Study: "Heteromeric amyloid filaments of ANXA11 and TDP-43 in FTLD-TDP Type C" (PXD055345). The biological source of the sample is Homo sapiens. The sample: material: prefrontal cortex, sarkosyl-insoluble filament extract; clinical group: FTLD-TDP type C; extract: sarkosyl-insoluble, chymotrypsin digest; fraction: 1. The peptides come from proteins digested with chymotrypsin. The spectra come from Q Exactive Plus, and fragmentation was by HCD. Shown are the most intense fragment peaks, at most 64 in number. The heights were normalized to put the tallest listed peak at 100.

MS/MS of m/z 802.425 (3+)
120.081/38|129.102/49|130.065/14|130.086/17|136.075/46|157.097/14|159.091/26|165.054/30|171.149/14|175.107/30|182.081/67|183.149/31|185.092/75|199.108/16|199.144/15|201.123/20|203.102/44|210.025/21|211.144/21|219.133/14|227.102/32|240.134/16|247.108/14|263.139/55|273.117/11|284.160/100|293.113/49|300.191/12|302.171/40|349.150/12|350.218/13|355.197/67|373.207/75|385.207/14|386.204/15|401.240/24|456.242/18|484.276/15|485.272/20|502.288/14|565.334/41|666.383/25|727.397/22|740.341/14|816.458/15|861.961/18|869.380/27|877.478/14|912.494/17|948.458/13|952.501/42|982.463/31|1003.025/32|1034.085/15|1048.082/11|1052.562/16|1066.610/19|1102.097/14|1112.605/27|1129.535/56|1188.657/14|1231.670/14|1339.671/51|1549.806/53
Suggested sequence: TTVVTPEKPIPIFIERC(+57.02)IEY, 90%
Mods: carbamidomethylation on C17; Chemical formula: C111H177N25O32S; Intensity explained: 67%; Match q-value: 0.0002; From protein: Rho GTPase-activating protein 35 (ARHGAP35, Q9NRY4); Species: Homo sapiens; Neutral mass: 2404.253 Da; Stretches of unproven order: P6-K8, P9-I10, P11-I12, R16-I18
Matched peaks: 120.08 (imm(F)), 136.08 (imm(Y)), 171.15 (VV-CO internal), 175.11 (a2), 182.08 (y1), 183.15 (PI-CO internal), 185.09 (b2-H2O), 199.11 (TP internal), 199.14 (VV internal), 201.12 (TV internal), 203.10 (b2), 211.14 (PI internal), 227.10 (PE internal), 284.16 (b3-H2O), 293.11 (y2-H2O), 300.19 (TVV internal), 302.17 (b3), 355.20 (PEK internal), 401.24 (b4), 456.24 (TPEK internal), 484.28 (b5-H2O), 502.29 (b5), 565.33 (PEKPI internal), 740.34 (y5), 869.38 (y6), 952.50 (y15 2+), 982.46 (y7), 1003.03 (y16 2+), 1048.08 (b18 2+), 1052.56 (y17 2+), 1066.61 (b10), 1102.10 (y18 2+), 1112.61 (b19 2+), 1129.54 (y8), 1339.67 (y10), 1549.81 (y12)